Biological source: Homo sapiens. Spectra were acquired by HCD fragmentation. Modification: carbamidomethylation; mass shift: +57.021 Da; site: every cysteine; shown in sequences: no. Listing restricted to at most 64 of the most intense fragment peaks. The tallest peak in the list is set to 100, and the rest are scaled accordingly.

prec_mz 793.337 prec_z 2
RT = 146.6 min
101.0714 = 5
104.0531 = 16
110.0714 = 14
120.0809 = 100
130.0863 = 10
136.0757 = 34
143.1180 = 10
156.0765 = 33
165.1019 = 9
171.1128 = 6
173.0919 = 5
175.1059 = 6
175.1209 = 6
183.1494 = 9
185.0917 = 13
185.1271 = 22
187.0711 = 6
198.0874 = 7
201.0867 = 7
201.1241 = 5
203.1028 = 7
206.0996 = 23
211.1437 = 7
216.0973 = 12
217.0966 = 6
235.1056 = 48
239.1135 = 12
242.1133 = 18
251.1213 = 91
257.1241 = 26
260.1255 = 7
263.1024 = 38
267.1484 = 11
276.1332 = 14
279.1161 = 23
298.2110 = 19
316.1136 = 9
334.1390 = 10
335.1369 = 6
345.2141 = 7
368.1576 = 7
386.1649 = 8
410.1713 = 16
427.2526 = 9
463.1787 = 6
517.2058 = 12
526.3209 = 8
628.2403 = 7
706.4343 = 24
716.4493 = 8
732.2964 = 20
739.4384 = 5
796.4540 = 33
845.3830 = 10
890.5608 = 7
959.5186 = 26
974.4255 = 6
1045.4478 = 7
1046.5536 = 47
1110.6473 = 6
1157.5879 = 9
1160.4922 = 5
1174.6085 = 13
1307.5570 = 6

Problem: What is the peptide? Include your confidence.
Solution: MFFDAELSQMQ(deam)TH
Match probability: 0.99
Other contenders: n/a

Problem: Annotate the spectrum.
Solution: 120.08: imm F, 251.12: a2, 156.08: y1, 257.12: y2, 279.12: b2, 732.30: y6, 410.17: internal FFD, 104.05: imm M, 110.07: imm H, 239.11: y2-H2O, 517.21: y4, 334.14: internal FDA, 845.38: y7, 316.11: internal DAE, 386.16: y3, 368.16: y3-H2O, 1045.45: y9, 628.24: y5-NH3, 974.43: y8, 463.18: internal FDAE, 1307.56: y11, 1160.49: y10, 101.07: imm Q

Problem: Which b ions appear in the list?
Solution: b2.

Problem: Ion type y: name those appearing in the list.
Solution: y1, y2, y3, y4, y6, y7, y8, y9, y10 and y11.

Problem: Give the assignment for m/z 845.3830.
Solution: The ion y7 gives the peak at m/z 845.3830; it corresponds to the last 7 residues (LSQMQTH), charge 1+.

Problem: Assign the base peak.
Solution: m/z 120.0809 = imm F; the immonium ion of phenylalanine.